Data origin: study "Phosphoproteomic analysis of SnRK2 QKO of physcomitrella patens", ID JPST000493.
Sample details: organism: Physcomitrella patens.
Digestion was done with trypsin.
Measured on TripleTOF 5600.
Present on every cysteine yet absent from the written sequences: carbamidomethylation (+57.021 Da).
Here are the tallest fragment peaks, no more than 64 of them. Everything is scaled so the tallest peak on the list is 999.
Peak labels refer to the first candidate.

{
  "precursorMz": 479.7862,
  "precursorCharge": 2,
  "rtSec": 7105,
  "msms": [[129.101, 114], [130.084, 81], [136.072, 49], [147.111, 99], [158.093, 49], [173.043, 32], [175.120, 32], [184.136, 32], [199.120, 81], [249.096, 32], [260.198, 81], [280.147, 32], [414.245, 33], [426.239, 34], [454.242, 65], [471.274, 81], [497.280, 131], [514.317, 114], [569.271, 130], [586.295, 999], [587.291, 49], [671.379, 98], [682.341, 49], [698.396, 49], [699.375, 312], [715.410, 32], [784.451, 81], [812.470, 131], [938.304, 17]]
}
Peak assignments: 147.11 is y1 | 260.20 is y2 | 414.25 is b4 | 471.27 is b5 | 586.30 is b6 | 699.38 is b7 | 812.47 is b8 | 129.10 is y1-18 | 130.08 is y1-17 | 698.40 is y7-17 | 784.45 is y8-18 | 454.24 is b5-17 | 569.27 is b6-17 | 682.34 is b7-17 | 671.38 is a7
Suggested sequence: RSGLGDILK [0.99]
Modified residues: none
Molecular formula: C41H75N13O13
Theoretical neutral mass: 957.5607 Da
Bonds covered: 5 of 8
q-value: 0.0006
Precursor neutral mass: 957.558 Da
Order not fixed by the main ion series: R1-L4